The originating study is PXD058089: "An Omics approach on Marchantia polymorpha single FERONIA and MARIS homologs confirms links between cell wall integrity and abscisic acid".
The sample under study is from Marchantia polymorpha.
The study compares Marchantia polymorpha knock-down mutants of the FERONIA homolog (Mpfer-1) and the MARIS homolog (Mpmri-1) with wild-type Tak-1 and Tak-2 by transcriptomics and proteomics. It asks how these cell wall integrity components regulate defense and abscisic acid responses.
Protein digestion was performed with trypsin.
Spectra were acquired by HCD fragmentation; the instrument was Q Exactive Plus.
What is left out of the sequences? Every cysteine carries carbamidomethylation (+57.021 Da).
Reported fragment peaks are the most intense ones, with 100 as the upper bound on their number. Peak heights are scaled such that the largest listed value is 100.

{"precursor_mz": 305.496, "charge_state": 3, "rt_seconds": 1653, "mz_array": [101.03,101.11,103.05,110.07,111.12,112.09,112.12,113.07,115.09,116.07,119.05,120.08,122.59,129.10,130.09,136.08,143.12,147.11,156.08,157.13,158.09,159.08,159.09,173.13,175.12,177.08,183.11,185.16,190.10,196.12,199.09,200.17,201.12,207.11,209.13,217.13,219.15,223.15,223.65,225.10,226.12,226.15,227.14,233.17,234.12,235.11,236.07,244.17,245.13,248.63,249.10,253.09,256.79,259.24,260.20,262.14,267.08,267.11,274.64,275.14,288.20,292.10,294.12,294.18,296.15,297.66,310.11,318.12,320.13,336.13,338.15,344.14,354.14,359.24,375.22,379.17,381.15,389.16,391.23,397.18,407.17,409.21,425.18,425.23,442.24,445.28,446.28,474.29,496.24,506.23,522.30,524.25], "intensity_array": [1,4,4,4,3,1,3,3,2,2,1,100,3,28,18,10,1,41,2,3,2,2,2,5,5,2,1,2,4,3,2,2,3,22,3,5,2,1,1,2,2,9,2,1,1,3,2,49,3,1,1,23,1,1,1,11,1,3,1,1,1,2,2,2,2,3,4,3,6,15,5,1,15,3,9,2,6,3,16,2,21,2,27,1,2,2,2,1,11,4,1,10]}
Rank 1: DHTAVFPK
Match confidence: secure
Formula: C42H63N11O12
Calculated monoisotopic mass: 913.4658 Da
Assigned peaks: 147.11 y1+, 244.17 y2+, 122.59 y2++, 391.23 y3+, 196.12 y3++, 253.09 b2+, 354.14 b3+, 425.18 b4+, 524.25 b5+, 129.10 y1-H2O+, 130.09 y1-NH3+, 226.15 y2-H2O+, 227.14 y2-NH3+, 336.13 b3-H2O+, 407.17 b4-H2O+, 506.23 b5-H2O+, 225.10 a2+, 397.18 a4+, 217.13 internal FP-CO, 245.13 internal FP, 101.11 imm K, 110.07 imm H, 120.08 imm F